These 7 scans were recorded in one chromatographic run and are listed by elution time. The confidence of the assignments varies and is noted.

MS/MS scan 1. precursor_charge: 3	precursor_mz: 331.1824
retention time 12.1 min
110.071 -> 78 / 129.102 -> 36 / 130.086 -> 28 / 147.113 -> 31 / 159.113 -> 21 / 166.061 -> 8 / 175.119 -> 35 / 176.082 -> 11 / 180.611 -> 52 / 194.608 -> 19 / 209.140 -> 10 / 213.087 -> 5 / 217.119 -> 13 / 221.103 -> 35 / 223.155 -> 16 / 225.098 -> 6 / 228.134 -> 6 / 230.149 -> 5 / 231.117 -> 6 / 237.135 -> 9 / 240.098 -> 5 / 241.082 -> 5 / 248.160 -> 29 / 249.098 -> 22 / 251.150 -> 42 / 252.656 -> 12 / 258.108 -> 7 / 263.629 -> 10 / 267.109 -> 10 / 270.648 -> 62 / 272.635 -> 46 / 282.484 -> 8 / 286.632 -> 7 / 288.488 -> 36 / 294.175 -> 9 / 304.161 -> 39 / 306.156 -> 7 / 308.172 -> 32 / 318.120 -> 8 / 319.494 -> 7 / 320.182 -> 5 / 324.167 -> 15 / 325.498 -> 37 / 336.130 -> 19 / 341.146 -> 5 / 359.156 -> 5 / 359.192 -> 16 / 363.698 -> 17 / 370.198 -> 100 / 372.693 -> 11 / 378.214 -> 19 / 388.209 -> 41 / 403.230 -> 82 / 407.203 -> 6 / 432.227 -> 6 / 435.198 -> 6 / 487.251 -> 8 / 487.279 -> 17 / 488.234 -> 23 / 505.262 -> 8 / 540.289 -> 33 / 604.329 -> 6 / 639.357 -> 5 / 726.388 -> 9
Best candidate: HLHVQETK (confidence 99%)
Modified residues: none | Theoretical neutral mass: 990.5247 Da
Fragment assignments:
110.071 -> 78 (H immonium) / 129.102 -> 36 (y1-H2O) / 130.086 -> 28 (y1-NH3) / 147.113 -> 31 (y1) / 159.113 -> 21 (?) / 166.061 -> 8 (?) / 175.119 -> 35 (?) / 176.082 -> 11 (?) / 180.611 -> 52 (?) / 194.608 -> 19 (b3++) / 209.140 -> 10 (?) / 213.087 -> 5 (?) / 217.119 -> 13 (?) / 221.103 -> 35 (?) / 223.155 -> 16 (a2) / 225.098 -> 6 (?) / 228.134 -> 6 (?) / 230.149 -> 5 (y2-H2O) / 231.117 -> 6 (?) / 237.135 -> 9 (?) / 240.098 -> 5 (?) / 241.082 -> 5 (?) / 248.160 -> 29 (y2) / 249.098 -> 22 (?) / 251.150 -> 42 (b2) / 252.656 -> 12 (?) / 258.108 -> 7 (?) / 263.629 -> 10 (?) / 267.109 -> 10 (?) / 270.648 -> 62 (?) / 272.635 -> 46 (?) / 282.484 -> 8 (?) / 286.632 -> 7 (?) / 288.488 -> 36 (?) / 294.175 -> 9 (?) / 304.161 -> 39 (?) / 306.156 -> 7 (?) / 308.172 -> 32 (b5++) / 318.120 -> 8 (?) / 319.494 -> 7 (?) / 320.182 -> 5 (?) / 324.167 -> 15 (?) / 325.498 -> 37 (?) / 336.130 -> 19 (?) / 341.146 -> 5 (internal QET-H2O) / 359.156 -> 5 (internal QET) / 359.192 -> 16 (y3-H2O) / 363.698 -> 17 (?) / 370.198 -> 100 (b3-H2O) / 372.693 -> 11 (b6++) / 378.214 -> 19 (?) / 388.209 -> 41 (b3) / 403.230 -> 82 (?) / 407.203 -> 6 (?) / 432.227 -> 6 (?) / 435.198 -> 6 (?) / 487.251 -> 8 (y4-H2O) / 487.279 -> 17 (b4) / 488.234 -> 23 (y4-NH3) / 505.262 -> 8 (y4) / 540.289 -> 33 (?) / 604.329 -> 6 (y5) / 639.357 -> 5 (?) / 726.388 -> 9 (?)

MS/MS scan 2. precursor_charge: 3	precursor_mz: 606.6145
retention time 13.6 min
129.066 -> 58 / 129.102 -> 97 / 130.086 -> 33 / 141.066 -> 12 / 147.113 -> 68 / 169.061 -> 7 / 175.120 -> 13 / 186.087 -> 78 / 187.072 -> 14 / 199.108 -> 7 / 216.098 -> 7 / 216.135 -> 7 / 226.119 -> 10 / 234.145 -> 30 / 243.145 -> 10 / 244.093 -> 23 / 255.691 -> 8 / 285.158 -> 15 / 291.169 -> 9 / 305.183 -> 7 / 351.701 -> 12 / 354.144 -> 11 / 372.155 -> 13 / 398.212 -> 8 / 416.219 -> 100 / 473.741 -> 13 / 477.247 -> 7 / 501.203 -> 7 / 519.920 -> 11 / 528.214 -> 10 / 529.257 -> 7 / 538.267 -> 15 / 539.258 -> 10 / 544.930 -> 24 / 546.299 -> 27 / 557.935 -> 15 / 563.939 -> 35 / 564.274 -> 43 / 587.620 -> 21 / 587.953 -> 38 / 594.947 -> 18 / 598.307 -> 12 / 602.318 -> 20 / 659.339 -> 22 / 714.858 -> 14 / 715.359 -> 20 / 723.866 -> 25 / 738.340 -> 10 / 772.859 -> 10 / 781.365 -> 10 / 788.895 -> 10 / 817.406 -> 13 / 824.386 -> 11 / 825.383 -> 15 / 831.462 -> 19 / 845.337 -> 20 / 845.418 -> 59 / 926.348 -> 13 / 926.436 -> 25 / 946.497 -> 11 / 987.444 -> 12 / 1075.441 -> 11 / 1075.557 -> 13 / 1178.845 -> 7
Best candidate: GAGGEENKEN(+0.98)ERPSAGSK (confidence 90%); alternatively GAGGEEN(+0.98)KENERPSAGSK (confidence 5%)
The site of the modification is ambiguous.
Modified residues: deamidation on N10 | Theoretical neutral mass: 1816.8187 Da
Fragment assignments (top candidate):
129.066 -> 58 (b2) / 129.102 -> 97 (y1-H2O) / 130.086 -> 33 (y1-NH3) / 141.066 -> 12 (?) / 147.113 -> 68 (y1) / 169.061 -> 7 (?) / 175.120 -> 13 (?) / 186.087 -> 78 (b3) / 187.072 -> 14 (?) / 199.108 -> 7 (?) / 216.098 -> 7 (internal SAG) / 216.135 -> 7 (y2-H2O) / 226.119 -> 10 (?) / 234.145 -> 30 (y2) / 243.145 -> 10 (?) / 244.093 -> 23 (internal GGE) / 255.691 -> 8 (?) / 285.158 -> 15 (?) / 291.169 -> 9 (y3) / 305.183 -> 7 (?) / 351.701 -> 12 (y7++) / 354.144 -> 11 (b5-H2O) / 372.155 -> 13 (b5) / 398.212 -> 8 (?) / 416.219 -> 100 (y8++) / 473.741 -> 13 (y9++) / 477.247 -> 7 (?) / 501.203 -> 7 (b6) / 519.920 -> 11 (?) / 528.214 -> 10 (?) / 529.257 -> 7 (y6-NH3) / 538.267 -> 15 (y10++) / 539.258 -> 10 (?) / 544.930 -> 24 (?) / 546.299 -> 27 (y6) / 557.935 -> 15 (?) / 563.939 -> 35 (?) / 564.274 -> 43 (?) / 587.620 -> 21 (?) / 587.953 -> 38 (?) / 594.947 -> 18 (?) / 598.307 -> 12 (?) / 602.318 -> 20 (y11++) / 659.339 -> 22 (y12++) / 714.858 -> 14 (y13-H2O++) / 715.359 -> 20 (y13-H2O++ isotope) / 723.866 -> 25 (?) / 738.340 -> 10 (?) / 772.859 -> 10 (?) / 781.365 -> 10 (?) / 788.895 -> 10 (?) / 817.406 -> 13 (?) / 824.386 -> 11 (?) / 825.383 -> 15 (?) / 831.462 -> 19 (?) / 845.337 -> 20 (?) / 845.418 -> 59 (?) / 926.348 -> 13 (?) / 926.436 -> 25 (?) / 946.497 -> 11 (?) / 987.444 -> 12 (?) / 1075.441 -> 11 (?) / 1075.557 -> 13 (?) / 1178.845 -> 7 (?)

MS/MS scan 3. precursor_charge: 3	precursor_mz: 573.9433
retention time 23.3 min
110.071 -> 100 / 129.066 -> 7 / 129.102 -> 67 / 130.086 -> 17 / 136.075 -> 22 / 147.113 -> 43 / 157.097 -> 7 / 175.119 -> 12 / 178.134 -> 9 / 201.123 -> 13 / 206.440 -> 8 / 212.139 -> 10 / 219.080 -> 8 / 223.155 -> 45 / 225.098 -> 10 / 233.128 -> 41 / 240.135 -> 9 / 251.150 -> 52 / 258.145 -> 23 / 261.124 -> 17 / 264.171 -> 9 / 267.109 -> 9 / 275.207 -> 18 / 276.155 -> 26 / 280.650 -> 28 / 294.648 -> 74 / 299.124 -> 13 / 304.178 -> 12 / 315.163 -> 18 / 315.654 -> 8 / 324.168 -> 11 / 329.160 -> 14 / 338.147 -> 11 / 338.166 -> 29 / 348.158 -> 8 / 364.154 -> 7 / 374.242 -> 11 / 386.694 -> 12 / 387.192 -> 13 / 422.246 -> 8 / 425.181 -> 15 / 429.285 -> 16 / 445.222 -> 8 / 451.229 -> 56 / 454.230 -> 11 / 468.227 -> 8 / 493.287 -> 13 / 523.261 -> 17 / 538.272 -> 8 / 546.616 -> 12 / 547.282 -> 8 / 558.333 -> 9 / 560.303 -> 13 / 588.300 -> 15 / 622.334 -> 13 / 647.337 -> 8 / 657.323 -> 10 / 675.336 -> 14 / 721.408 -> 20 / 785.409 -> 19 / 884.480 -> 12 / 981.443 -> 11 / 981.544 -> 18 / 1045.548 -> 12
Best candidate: HLAEHSPYYEAM(+15.99)KK (confidence 99%)
Modified residues: oxidation on M12 | Theoretical neutral mass: 1718.8086 Da
Fragment assignments:
110.071 -> 100 (H immonium) / 129.066 -> 7 (?) / 129.102 -> 67 (y1-H2O) / 130.086 -> 17 (y1-NH3) / 136.075 -> 22 (Y immonium) / 147.113 -> 43 (y1) / 157.097 -> 7 (?) / 175.119 -> 12 (?) / 178.134 -> 9 (?) / 201.123 -> 13 (?) / 206.440 -> 8 (?) / 212.139 -> 10 (?) / 219.080 -> 8 (internal AM(+15.99)) / 223.155 -> 45 (a2) / 225.098 -> 10 (internal HS) / 233.128 -> 41 (internal PY-CO) / 240.135 -> 9 (?) / 251.150 -> 52 (b2) / 258.145 -> 23 (?) / 261.124 -> 17 (internal PY) / 264.171 -> 9 (?) / 267.109 -> 9 (internal EH) / 275.207 -> 18 (y2) / 276.155 -> 26 (?) / 280.650 -> 28 (?) / 294.648 -> 74 (b5++) / 299.124 -> 13 (?) / 304.178 -> 12 (b3-H2O) / 315.163 -> 18 (?) / 315.654 -> 8 (?) / 324.168 -> 11 (?) / 329.160 -> 14 (b6-H2O++) / 338.147 -> 11 (internal AEH) / 338.166 -> 29 (b6++) / 348.158 -> 8 (internal SPY) / 364.154 -> 7 (internal YEA) / 374.242 -> 11 (?) / 386.694 -> 12 (b7++) / 387.192 -> 13 (?) / 422.246 -> 8 (y3) / 425.181 -> 15 (internal AEHS) / 429.285 -> 16 (y4-CH4SO) / 445.222 -> 8 (?) / 451.229 -> 56 (b4) / 454.230 -> 11 (?) / 468.227 -> 8 (b8++) / 493.287 -> 13 (y4) / 523.261 -> 17 (y8++) / 538.272 -> 8 (?) / 546.616 -> 12 (?) / 547.282 -> 8 (?) / 558.333 -> 9 (?) / 560.303 -> 13 (?) / 588.300 -> 15 (b5) / 622.334 -> 13 (y5) / 647.337 -> 8 (?) / 657.323 -> 10 (b6-H2O) / 675.336 -> 14 (b6) / 721.408 -> 20 (?) / 785.409 -> 19 (?) / 884.480 -> 12 (?) / 981.443 -> 11 (?) / 981.544 -> 18 (?) / 1045.548 -> 12 (?)

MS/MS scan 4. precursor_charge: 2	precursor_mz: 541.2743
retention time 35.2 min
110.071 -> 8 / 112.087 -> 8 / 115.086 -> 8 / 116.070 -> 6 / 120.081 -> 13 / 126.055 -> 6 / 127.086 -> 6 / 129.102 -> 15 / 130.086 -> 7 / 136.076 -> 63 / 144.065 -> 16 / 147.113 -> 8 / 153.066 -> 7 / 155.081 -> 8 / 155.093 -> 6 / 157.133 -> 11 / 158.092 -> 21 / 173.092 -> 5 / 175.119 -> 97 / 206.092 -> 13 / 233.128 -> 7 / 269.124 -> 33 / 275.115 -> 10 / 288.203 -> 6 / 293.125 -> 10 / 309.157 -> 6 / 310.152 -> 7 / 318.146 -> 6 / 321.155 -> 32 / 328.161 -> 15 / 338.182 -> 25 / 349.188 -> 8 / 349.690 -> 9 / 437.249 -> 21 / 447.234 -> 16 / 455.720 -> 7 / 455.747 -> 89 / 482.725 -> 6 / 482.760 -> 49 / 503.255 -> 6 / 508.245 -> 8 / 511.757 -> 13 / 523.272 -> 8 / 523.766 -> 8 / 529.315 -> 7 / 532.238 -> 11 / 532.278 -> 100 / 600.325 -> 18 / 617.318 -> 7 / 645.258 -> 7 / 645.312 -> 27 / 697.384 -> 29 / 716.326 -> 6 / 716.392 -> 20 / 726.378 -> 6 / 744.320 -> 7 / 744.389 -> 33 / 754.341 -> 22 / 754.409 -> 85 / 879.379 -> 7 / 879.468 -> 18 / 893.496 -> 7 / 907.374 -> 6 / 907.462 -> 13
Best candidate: (+42.01)-ERGPYVYR (confidence 99%)
Modified residues: acetylation on the N-terminus | Theoretical neutral mass: 1080.5352 Da
Fragment assignments:
110.071 -> 8 (?) / 112.087 -> 8 (R-NH3 immonium) / 115.086 -> 8 (?) / 116.070 -> 6 (?) / 120.081 -> 13 (?) / 126.055 -> 6 (?) / 127.086 -> 6 (internal GP-CO) / 129.102 -> 15 (?) / 130.086 -> 7 (?) / 136.076 -> 63 (Y immonium) / 144.065 -> 16 (a1) / 147.113 -> 8 (?) / 153.066 -> 7 (?) / 155.081 -> 8 (internal GP) / 155.093 -> 6 (?) / 157.133 -> 11 (?) / 158.092 -> 21 (y1-NH3) / 173.092 -> 5 (?) / 175.119 -> 97 (y1) / 206.092 -> 13 (?) / 233.128 -> 7 (?) / 269.124 -> 33 (?) / 275.115 -> 10 (?) / 288.203 -> 6 (?) / 293.125 -> 10 (?) / 309.157 -> 6 (?) / 310.152 -> 7 (b2-H2O) / 318.146 -> 6 (internal GPY) / 321.155 -> 32 (y2-NH3) / 328.161 -> 15 (b2) / 338.182 -> 25 (y2) / 349.188 -> 8 (y5++) / 349.690 -> 9 (?) / 437.249 -> 21 (y3) / 447.234 -> 16 (y7-NH3++) / 455.720 -> 7 (?) / 455.747 -> 89 (y7++) / 482.725 -> 6 (?) / 482.760 -> 49 (?) / 503.255 -> 6 (?) / 508.245 -> 8 (?) / 511.757 -> 13 (?) / 523.272 -> 8 (?) / 523.766 -> 8 (?) / 529.315 -> 7 (?) / 532.238 -> 11 (?) / 532.278 -> 100 (?) / 600.325 -> 18 (?) / 617.318 -> 7 (?) / 645.258 -> 7 (?) / 645.312 -> 27 (?) / 697.384 -> 29 (?) / 716.326 -> 6 (?) / 716.392 -> 20 (?) / 726.378 -> 6 (?) / 744.320 -> 7 (?) / 744.389 -> 33 (?) / 754.341 -> 22 (?) / 754.409 -> 85 (?) / 879.379 -> 7 (?) / 879.468 -> 18 (?) / 893.496 -> 7 (?) / 907.374 -> 6 (?) / 907.462 -> 13 (?)

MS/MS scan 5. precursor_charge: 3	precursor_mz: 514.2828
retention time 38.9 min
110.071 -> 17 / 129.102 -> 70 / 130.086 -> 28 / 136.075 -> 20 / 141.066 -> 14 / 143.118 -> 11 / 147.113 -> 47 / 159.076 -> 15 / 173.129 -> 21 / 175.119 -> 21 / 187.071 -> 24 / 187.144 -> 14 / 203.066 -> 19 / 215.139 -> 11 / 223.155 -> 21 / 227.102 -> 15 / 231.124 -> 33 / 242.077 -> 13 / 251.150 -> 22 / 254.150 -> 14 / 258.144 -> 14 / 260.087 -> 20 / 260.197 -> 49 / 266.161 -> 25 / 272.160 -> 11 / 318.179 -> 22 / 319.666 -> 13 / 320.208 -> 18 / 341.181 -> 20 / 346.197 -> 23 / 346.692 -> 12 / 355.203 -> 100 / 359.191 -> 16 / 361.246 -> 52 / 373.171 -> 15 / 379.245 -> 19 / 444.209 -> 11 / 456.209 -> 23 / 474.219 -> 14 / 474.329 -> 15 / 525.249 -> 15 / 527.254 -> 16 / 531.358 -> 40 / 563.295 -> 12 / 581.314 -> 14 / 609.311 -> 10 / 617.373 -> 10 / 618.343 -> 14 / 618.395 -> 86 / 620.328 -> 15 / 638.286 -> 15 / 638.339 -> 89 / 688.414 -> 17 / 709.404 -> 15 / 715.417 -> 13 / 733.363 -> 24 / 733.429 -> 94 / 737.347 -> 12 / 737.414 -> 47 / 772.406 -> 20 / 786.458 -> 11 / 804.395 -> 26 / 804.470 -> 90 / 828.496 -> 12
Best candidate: KHISDGVADSGLTLK (confidence 99%)
Modified residues: none | Theoretical neutral mass: 1539.8257 Da
Fragment assignments:
110.071 -> 17 (H immonium) / 129.102 -> 70 (y1-H2O) / 130.086 -> 28 (y1-NH3) / 136.075 -> 20 (?) / 141.066 -> 14 (?) / 143.118 -> 11 (?) / 147.113 -> 47 (y1) / 159.076 -> 15 (?) / 173.129 -> 21 (?) / 175.119 -> 21 (?) / 187.071 -> 24 (?) / 187.144 -> 14 (?) / 203.066 -> 19 (?) / 215.139 -> 11 (?) / 223.155 -> 21 (?) / 227.102 -> 15 (?) / 231.124 -> 33 (?) / 242.077 -> 13 (internal SDG-H2O) / 251.150 -> 22 (?) / 254.150 -> 14 (internal GLT-H2O) / 258.144 -> 14 (internal SGL) / 260.087 -> 20 (internal SDG) / 260.197 -> 49 (y2) / 266.161 -> 25 (b2) / 272.160 -> 11 (internal GLT) / 318.179 -> 22 (?) / 319.666 -> 13 (b6++) / 320.208 -> 18 (?) / 341.181 -> 20 (?) / 346.197 -> 23 (?) / 346.692 -> 12 (?) / 355.203 -> 100 (?) / 359.191 -> 16 (internal SGLT) / 361.246 -> 52 (y3) / 373.171 -> 15 (internal ISDG) / 379.245 -> 19 (b3) / 444.209 -> 11 (?) / 456.209 -> 23 (?) / 474.219 -> 14 (?) / 474.329 -> 15 (y4) / 525.249 -> 15 (b11-H2O++) / 527.254 -> 16 (?) / 531.358 -> 40 (?) / 563.295 -> 12 (b5-H2O) / 581.314 -> 14 (?) / 609.311 -> 10 (?) / 617.373 -> 10 (?) / 618.343 -> 14 (?) / 618.395 -> 86 (?) / 620.328 -> 15 (?) / 638.286 -> 15 (?) / 638.339 -> 89 (y13++) / 688.414 -> 17 (?) / 709.404 -> 15 (?) / 715.417 -> 13 (?) / 733.363 -> 24 (?) / 733.429 -> 94 (?) / 737.347 -> 12 (?) / 737.414 -> 47 (?) / 772.406 -> 20 (?) / 786.458 -> 11 (?) / 804.395 -> 26 (?) / 804.470 -> 90 (?) / 828.496 -> 12 (?)

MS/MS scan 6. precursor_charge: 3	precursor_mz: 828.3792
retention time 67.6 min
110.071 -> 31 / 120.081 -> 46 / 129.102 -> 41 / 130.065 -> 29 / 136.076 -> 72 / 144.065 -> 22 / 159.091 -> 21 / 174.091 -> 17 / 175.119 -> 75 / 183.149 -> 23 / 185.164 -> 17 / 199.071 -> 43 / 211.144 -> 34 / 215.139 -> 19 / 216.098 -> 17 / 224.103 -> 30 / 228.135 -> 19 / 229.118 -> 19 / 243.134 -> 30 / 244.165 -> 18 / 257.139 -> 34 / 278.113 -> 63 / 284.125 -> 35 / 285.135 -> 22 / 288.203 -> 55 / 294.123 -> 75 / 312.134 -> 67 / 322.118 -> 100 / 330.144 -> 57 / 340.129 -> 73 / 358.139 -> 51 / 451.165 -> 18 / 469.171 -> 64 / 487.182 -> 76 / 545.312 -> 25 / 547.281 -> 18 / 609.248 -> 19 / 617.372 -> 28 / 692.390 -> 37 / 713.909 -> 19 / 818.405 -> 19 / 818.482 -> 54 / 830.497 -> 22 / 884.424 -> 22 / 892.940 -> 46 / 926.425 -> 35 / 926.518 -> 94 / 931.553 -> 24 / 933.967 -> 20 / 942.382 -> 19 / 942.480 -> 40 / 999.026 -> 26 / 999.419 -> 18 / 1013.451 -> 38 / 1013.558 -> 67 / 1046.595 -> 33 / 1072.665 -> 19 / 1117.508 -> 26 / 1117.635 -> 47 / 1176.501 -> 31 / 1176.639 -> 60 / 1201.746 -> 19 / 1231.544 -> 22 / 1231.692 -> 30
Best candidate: (+42.01)-EWEIVNQDNHYSPHFQEIR (confidence 90%)
Modified residues: acetylation on the N-terminus | Theoretical neutral mass: 2482.1302 Da
Fragment assignments:
110.071 -> 31 (H immonium) / 120.081 -> 46 (F immonium) / 129.102 -> 41 (?) / 130.065 -> 29 (?) / 136.076 -> 72 (Y immonium) / 144.065 -> 22 (a1) / 159.091 -> 21 (W immonium) / 174.091 -> 17 (?) / 175.119 -> 75 (y1) / 183.149 -> 23 (?) / 185.164 -> 17 (?) / 199.071 -> 43 (?) / 211.144 -> 34 (?) / 215.139 -> 19 (?) / 216.098 -> 17 (?) / 224.103 -> 30 (?) / 228.135 -> 19 (?) / 229.118 -> 19 (?) / 243.134 -> 30 (?) / 244.165 -> 18 (?) / 257.139 -> 34 (?) / 278.113 -> 63 (?) / 284.125 -> 35 (?) / 285.135 -> 22 (?) / 288.203 -> 55 (y2) / 294.123 -> 75 (?) / 312.134 -> 67 (?) / 322.118 -> 100 (?) / 330.144 -> 57 (a2) / 340.129 -> 73 (b2-H2O) / 358.139 -> 51 (b2) / 451.165 -> 18 (?) / 469.171 -> 64 (b3-H2O) / 487.182 -> 76 (b3) / 545.312 -> 25 (?) / 547.281 -> 18 (?) / 609.248 -> 19 (?) / 617.372 -> 28 (?) / 692.390 -> 37 (?) / 713.909 -> 19 (?) / 818.405 -> 19 (?) / 818.482 -> 54 (?) / 830.497 -> 22 (?) / 884.424 -> 22 (?) / 892.940 -> 46 (?) / 926.425 -> 35 (?) / 926.518 -> 94 (?) / 931.553 -> 24 (?) / 933.967 -> 20 (?) / 942.382 -> 19 (?) / 942.480 -> 40 (?) / 999.026 -> 26 (?) / 999.419 -> 18 (?) / 1013.451 -> 38 (?) / 1013.558 -> 67 (?) / 1046.595 -> 33 (?) / 1072.665 -> 19 (?) / 1117.508 -> 26 (?) / 1117.635 -> 47 (?) / 1176.501 -> 31 (?) / 1176.639 -> 60 (?) / 1201.746 -> 19 (?) / 1231.544 -> 22 (?) / 1231.692 -> 30 (?)

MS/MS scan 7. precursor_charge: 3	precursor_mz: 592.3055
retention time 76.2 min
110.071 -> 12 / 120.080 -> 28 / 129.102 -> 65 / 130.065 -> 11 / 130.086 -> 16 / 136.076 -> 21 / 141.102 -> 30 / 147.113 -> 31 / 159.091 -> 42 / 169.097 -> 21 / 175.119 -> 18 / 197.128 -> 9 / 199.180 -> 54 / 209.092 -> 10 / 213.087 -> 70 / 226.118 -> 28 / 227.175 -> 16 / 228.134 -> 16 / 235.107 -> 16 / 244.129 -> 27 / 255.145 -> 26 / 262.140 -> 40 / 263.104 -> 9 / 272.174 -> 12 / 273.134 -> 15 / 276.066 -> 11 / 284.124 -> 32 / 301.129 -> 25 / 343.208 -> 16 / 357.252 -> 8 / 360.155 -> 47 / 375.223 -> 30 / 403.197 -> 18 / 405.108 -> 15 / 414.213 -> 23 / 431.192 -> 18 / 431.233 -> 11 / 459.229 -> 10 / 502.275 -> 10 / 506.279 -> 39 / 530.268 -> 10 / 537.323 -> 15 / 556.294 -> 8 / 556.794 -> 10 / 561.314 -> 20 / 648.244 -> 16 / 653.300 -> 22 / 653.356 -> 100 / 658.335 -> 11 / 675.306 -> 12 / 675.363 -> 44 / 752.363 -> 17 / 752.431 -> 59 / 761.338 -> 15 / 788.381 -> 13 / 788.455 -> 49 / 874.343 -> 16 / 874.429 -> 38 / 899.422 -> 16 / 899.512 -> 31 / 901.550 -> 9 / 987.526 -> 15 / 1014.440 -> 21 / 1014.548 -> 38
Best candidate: ILDKC(+57.02)NEIIN(+0.98)WLDK (confidence 45%); alternatively ILDKC(+57.02)N(+0.98)EIINWLDK (confidence 40%)
The site of the modification is ambiguous.
Fragment assignments (top candidate):
110.071 -> 12 (?) / 120.080 -> 28 (?) / 129.102 -> 65 (y1-H2O) / 130.065 -> 11 (?) / 130.086 -> 16 (y1-NH3) / 136.076 -> 21 (?) / 141.102 -> 30 (?) / 147.113 -> 31 (y1) / 159.091 -> 42 (W immonium) / 169.097 -> 21 (?) / 175.119 -> 18 (?) / 197.128 -> 9 (?) / 199.180 -> 54 (a2) / 209.092 -> 10 (?) / 213.087 -> 70 (?) / 226.118 -> 28 (?) / 227.175 -> 16 (b2) / 228.134 -> 16 (?) / 235.107 -> 16 (?) / 244.129 -> 27 (y2-H2O) / 255.145 -> 26 (?) / 262.140 -> 40 (y2) / 263.104 -> 9 (?) / 272.174 -> 12 (?) / 273.134 -> 15 (?) / 276.066 -> 11 (?) / 284.124 -> 32 (?) / 301.129 -> 25 (?) / 343.208 -> 16 (?) / 357.252 -> 8 (?) / 360.155 -> 47 (?) / 375.223 -> 30 (y3) / 403.197 -> 18 (?) / 405.108 -> 15 (?) / 414.213 -> 23 (?) / 431.192 -> 18 (?) / 431.233 -> 11 (?) / 459.229 -> 10 (?) / 502.275 -> 10 (?) / 506.279 -> 39 (?) / 530.268 -> 10 (?) / 537.323 -> 15 (?) / 556.294 -> 8 (?) / 556.794 -> 10 (?) / 561.314 -> 20 (?) / 648.244 -> 16 (?) / 653.300 -> 22 (?) / 653.356 -> 100 (?) / 658.335 -> 11 (?) / 675.306 -> 12 (?) / 675.363 -> 44 (?) / 752.363 -> 17 (?) / 752.431 -> 59 (?) / 761.338 -> 15 (?) / 788.381 -> 13 (?) / 788.455 -> 49 (?) / 874.343 -> 16 (?) / 874.429 -> 38 (?) / 899.422 -> 16 (?) / 899.512 -> 31 (?) / 901.550 -> 9 (?) / 987.526 -> 15 (?) / 1014.440 -> 21 (?) / 1014.548 -> 38 (?)

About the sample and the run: Sample species: Homo sapiens. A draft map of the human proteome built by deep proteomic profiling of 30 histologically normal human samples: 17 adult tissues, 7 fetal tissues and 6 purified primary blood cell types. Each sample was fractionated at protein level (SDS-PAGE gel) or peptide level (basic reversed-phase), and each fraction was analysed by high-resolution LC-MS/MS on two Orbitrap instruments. Recorded for this sample: clinical group: histologically normal; time: adult; material: adrenal gland; extract: SDS-PAGE gel protein fractionation; method: gel fractionation, LTQ Orbitrap Elite; fraction: 11. Digestion protease: trypsin. Ions fragmented via HCD.